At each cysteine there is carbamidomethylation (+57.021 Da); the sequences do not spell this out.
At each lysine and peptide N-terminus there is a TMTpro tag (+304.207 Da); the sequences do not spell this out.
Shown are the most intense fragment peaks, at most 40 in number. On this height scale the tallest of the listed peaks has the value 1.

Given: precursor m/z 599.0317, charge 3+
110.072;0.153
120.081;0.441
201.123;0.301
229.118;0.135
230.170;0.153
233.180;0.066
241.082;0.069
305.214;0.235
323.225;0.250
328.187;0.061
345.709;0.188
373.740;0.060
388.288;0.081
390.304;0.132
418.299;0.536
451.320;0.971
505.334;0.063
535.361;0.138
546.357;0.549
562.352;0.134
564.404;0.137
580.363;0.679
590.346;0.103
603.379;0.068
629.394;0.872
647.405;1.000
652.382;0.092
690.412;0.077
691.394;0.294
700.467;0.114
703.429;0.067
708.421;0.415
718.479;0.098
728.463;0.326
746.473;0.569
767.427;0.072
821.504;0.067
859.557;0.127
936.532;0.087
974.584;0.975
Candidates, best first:
  IQTVLDIQEK (confidence 0.99)
PTMs: only the fixed ones
Elemental formula: C68[13C]14H141N15[15N]4O24
Theoretical neutral mass: 1794.0748 Da
Precursor mass error: -0.8 ppm
Cleavages seen: 9 of 9
Residues the ladder does not order: none
Peak identities:
int(TV) 201.12
int(LD) 229.12
intact tag 305.21
int(VLD) 328.19
y3-H2O^2+ 345.71
a1 390.30
b1 418.30
y1 451.32
b2 546.36
y2-H2O 562.35
y2 580.36
b3-H2O 629.39
b3 647.41
y3-H2O 690.41
y3-NH3 691.39
y3 708.42
a4 718.48
b4-H2O 728.46
b4 746.47
y4 821.50
b5 859.56
y5 936.53
b6 974.58

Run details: Source organism: Python bivittatus. Digest: trypsin. Measurements were performed with Q Exactive HF-X as the instrument. The software merged each recognised isotope cluster into one peak at charge 1.